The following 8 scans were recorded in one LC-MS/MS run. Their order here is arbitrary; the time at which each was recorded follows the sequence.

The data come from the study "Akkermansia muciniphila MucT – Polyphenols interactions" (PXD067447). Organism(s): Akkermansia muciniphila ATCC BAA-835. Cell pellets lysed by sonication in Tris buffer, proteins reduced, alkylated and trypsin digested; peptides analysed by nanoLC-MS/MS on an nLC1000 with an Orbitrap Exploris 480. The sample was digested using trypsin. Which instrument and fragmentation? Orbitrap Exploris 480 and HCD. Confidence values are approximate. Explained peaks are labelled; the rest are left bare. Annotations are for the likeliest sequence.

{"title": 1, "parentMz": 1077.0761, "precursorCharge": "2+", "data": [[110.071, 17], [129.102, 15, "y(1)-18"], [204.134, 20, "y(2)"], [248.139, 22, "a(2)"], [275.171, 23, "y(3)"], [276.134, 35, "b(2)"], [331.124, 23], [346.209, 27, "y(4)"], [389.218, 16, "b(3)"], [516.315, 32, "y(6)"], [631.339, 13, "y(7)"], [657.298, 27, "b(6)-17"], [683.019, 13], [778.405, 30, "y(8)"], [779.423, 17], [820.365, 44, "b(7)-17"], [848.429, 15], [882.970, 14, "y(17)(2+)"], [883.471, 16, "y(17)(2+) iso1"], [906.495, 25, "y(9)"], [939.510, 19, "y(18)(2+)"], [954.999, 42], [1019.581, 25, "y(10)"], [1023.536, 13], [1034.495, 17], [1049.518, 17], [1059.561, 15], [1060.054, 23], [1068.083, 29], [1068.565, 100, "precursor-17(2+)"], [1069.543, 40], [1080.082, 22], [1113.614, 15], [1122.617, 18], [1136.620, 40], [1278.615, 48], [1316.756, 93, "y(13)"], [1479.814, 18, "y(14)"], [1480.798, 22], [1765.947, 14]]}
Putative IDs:
1. QFIGNNYPTVLKFDGLAAGK: confident
Eluted at 35.5 min

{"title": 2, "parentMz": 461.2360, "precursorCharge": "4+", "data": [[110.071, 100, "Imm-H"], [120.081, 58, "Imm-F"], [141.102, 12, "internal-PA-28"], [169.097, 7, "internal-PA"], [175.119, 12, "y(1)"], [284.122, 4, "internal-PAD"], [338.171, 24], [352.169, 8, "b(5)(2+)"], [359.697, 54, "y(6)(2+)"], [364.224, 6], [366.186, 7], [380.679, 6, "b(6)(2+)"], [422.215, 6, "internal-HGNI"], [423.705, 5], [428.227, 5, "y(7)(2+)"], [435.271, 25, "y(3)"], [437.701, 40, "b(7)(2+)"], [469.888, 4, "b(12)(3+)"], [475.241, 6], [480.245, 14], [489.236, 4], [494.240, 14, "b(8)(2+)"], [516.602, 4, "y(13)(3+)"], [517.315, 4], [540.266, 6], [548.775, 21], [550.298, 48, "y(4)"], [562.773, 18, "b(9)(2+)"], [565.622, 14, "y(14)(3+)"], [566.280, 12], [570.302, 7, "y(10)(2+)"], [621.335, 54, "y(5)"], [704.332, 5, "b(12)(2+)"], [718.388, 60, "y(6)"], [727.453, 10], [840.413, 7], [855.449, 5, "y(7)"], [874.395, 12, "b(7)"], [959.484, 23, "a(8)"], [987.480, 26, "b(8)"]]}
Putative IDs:
1. FFRDHGNIHPADFLR: confident
Eluted at 25.3 min

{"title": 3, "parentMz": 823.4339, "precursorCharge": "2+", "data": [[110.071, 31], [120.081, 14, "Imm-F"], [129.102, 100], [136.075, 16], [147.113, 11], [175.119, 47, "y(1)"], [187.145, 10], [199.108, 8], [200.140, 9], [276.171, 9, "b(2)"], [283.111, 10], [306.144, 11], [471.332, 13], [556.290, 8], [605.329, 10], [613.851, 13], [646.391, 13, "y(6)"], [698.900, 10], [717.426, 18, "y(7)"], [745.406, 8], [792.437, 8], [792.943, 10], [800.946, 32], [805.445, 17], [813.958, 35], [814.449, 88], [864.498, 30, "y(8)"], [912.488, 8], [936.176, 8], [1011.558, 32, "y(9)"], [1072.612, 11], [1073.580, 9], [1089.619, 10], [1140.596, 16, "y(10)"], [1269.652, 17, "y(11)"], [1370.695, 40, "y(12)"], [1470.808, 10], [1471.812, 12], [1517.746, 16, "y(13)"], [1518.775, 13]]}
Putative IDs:
1. KFTEEFFATGSLLR: confident
Eluted at 35.0 min

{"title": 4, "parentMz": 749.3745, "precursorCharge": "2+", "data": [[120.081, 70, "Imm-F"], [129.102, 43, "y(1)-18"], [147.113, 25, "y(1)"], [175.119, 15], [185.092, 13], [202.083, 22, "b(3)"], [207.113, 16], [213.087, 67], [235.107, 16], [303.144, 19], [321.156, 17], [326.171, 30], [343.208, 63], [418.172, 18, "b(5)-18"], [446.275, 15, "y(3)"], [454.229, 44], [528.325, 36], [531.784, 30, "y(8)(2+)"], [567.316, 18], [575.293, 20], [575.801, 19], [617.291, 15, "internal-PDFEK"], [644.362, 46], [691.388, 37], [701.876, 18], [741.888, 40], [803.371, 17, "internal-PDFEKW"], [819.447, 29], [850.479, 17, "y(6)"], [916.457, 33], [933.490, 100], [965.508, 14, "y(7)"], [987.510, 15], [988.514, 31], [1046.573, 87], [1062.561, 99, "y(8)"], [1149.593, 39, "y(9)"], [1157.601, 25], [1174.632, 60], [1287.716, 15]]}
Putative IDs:
1. GGSFSPDFEKWLK: confident
Eluted at 35.8 min

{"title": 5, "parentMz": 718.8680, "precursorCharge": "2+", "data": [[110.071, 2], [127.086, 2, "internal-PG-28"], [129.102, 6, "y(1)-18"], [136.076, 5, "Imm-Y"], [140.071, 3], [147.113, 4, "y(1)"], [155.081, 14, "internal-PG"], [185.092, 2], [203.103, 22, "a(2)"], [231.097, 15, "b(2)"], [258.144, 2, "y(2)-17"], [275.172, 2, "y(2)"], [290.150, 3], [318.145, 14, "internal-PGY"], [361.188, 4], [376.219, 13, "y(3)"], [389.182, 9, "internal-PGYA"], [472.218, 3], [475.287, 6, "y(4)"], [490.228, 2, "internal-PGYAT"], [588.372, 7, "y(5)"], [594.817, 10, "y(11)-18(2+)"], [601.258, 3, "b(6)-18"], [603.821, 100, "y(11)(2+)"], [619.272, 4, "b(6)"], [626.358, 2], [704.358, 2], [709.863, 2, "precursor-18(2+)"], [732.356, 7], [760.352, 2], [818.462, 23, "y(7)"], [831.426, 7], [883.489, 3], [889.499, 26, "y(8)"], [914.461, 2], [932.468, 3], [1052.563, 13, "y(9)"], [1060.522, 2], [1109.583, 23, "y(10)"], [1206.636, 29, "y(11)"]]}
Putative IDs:
1. TEPGYATELVTQK: confident
Eluted at 23.3 min

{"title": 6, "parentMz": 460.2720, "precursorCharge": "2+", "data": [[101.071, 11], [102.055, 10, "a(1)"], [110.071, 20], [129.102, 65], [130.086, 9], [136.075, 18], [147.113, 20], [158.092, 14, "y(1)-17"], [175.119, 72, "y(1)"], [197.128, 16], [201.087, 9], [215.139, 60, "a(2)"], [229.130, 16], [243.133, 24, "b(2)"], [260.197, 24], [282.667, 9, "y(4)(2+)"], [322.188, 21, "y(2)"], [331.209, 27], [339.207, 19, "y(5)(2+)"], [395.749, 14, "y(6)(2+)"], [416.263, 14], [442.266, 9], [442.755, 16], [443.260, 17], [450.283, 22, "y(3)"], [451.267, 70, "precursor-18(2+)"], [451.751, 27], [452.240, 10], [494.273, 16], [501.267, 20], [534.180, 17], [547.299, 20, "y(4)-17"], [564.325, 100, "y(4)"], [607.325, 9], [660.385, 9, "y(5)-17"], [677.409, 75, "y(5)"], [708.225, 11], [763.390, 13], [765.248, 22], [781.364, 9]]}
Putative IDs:
1. ELINKFR: confident
Eluted at 16.1 min

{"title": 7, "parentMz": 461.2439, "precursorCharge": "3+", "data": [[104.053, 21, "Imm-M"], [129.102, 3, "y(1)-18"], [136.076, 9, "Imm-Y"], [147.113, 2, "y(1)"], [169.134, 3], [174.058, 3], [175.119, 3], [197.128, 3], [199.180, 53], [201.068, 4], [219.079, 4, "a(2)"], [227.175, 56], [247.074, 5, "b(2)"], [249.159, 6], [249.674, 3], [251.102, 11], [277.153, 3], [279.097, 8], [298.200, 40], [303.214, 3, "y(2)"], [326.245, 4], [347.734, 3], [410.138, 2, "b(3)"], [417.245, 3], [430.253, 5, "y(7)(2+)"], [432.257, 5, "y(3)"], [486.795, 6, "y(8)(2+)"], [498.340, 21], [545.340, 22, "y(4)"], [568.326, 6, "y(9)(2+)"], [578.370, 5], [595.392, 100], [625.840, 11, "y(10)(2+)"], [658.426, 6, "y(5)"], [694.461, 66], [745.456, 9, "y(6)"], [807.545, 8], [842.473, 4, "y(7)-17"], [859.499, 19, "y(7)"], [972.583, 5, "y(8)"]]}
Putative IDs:
1. MDYLNSILERK: confident
Eluted at 31.7 min

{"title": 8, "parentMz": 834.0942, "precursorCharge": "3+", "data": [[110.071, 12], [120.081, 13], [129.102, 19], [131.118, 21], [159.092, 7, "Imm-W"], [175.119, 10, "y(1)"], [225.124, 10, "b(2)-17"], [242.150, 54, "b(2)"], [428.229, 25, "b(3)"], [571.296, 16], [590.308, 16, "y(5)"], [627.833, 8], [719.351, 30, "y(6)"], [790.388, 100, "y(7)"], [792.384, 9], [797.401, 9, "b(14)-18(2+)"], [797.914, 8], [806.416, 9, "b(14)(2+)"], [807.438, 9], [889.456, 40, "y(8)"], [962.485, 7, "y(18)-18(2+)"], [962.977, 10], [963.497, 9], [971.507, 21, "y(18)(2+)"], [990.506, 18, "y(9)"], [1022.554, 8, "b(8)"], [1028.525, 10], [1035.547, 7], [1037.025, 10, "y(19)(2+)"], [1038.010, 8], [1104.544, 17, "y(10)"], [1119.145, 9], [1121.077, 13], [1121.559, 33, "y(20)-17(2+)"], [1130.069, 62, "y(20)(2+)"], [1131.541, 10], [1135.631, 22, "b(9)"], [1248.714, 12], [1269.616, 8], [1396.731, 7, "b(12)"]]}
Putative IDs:
1. IQWMPRPIISCANTVAENMGIR: confident
Eluted at 46.3 min